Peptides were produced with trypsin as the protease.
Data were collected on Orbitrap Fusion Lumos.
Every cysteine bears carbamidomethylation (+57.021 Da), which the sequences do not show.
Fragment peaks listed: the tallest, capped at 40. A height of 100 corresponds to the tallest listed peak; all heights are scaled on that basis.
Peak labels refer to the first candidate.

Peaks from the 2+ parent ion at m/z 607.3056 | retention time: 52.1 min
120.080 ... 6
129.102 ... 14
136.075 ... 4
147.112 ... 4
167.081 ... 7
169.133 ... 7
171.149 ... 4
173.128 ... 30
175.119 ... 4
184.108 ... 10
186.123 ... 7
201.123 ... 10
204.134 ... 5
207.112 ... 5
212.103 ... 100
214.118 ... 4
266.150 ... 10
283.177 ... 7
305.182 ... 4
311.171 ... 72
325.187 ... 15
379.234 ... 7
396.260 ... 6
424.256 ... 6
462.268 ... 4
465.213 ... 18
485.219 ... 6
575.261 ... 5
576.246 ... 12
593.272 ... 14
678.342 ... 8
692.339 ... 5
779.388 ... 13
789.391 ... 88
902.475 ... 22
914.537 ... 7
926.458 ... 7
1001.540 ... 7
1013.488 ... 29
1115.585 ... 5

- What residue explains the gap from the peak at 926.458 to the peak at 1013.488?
  Delta = 87.030; match: serine (S) (residue mass 87.032).

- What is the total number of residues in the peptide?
  11 residues in total.

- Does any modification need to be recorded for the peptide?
  No modification to report.

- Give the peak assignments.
  y1 (175.119), y4 (462.268), y6 (678.342), y7 (779.388), y8 (926.458), y9 (1013.488), b2 (201.123), a2 (173.128), imm. F (120.080)

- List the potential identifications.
  SISFTSESISR
Confidence in the match: 0.99